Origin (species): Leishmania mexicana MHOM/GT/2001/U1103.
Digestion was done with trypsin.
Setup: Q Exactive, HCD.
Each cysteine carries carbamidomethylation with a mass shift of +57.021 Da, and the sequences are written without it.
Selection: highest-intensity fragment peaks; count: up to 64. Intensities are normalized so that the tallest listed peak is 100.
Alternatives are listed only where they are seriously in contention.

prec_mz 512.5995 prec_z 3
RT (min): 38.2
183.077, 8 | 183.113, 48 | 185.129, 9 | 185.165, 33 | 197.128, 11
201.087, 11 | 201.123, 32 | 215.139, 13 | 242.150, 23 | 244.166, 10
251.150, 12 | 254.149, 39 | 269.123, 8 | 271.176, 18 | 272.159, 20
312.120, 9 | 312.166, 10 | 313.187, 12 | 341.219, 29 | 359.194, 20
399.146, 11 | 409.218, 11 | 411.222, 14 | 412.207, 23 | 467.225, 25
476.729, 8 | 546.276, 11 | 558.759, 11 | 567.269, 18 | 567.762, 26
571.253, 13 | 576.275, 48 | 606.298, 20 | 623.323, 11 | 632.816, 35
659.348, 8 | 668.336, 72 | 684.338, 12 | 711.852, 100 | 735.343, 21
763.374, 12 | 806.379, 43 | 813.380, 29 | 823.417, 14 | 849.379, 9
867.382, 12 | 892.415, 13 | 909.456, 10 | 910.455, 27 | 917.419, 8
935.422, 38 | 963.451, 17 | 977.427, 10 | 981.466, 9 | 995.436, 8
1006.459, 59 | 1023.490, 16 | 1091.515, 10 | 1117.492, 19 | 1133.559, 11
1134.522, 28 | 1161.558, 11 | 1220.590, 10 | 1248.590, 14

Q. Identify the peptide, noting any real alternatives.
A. LSALQAEAERYER (confidence 0.99)

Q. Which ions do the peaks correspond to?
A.
183.077	int(AE-H2O)
183.113	b2-H2O
185.129	int(AL)
201.087	int(AE)
201.123	b2
242.150	int(LQ)
244.166	a3
254.149	b3-H2O
272.159	b3
312.166	y4²⁺
313.187	int(ALQ)
412.207	y6²⁺
467.225	y3
476.729	y7²⁺
567.269	y9-H2O²⁺
567.762	y9-NH3²⁺
576.275	y9²⁺
606.298	y4-NH3
623.323	y4
632.816	y10²⁺
668.336	y11²⁺
711.852	y12²⁺
735.343	y5-NH3
806.379	y6-NH3
823.417	y6
935.422	y7-NH3
1006.459	y8-NH3
1023.490	y8
1134.522	y9-NH3
Probable co-eluting peptide: VIELCTYK/2 at m/z 513.27, with y3 411.222, y4 571.253, y5 684.338, y6 813.380